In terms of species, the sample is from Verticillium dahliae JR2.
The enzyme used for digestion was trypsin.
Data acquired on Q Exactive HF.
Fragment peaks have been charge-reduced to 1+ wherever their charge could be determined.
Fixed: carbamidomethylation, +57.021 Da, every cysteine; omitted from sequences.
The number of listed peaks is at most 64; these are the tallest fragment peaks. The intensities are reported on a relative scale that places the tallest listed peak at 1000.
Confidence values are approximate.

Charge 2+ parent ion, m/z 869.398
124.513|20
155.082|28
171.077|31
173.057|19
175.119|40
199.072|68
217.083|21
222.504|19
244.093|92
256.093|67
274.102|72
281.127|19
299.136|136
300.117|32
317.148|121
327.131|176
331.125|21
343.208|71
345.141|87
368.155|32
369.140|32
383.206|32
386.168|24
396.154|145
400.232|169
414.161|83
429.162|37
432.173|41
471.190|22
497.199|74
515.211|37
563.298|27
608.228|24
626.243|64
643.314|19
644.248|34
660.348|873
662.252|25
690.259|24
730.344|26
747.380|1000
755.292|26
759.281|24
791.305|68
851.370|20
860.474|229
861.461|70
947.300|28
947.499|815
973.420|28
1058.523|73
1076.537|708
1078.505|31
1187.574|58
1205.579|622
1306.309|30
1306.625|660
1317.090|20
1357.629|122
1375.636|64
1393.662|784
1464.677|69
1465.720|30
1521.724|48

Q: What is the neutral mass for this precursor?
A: With 1.00728 as the proton mass, (m/z − 1.00728) × 2 = 1736.781 Da.

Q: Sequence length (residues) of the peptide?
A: It contains 17 residues.

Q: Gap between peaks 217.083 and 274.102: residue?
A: It works out to 57.019, which fits glycine (G) (residue mass 57.021).

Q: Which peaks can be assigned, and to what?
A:
175.12 y1
343.21 y3
400.23 y4
563.30 y5
660.35 y6
747.38 y7
860.47 y8
947.50 y9
1076.54 y10
1205.58 y11
1306.63 y12
1393.66 y13
1464.68 y14
1521.72 y15
217.08 b2
274.10 b3
345.14 b4
432.17 b5
791.31 b8
383.21 y4-NH3
643.31 y6-NH3
730.34 y7-NH3
1058.52 y10-H2O
1187.57 y11-H2O
1375.64 y13-H2O
199.07 b2-H2O
256.09 b3-H2O
327.13 b4-H2O
414.16 b5-H2O
515.21 b6-H2O
644.25 b7-H2O
973.42 b10-H2O
317.15 a4
155.08 GP internal
173.06 N(deam)G internal
244.09 N(deam)GA internal
331.13 N(deam)GAS internal

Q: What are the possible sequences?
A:
  TN(deam)GASTEESISPYGPAR [98%]

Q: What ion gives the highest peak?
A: The peak at m/z 747.380 belongs to y7, i.e. the last 7 residues (SPYGPAR), charge 1+.

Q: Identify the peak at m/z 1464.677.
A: The peak at m/z 1464.677 belongs to y14, i.e. the last 14 residues (ASTEESISPYGPAR), charge 1+.

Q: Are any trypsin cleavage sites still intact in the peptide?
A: No.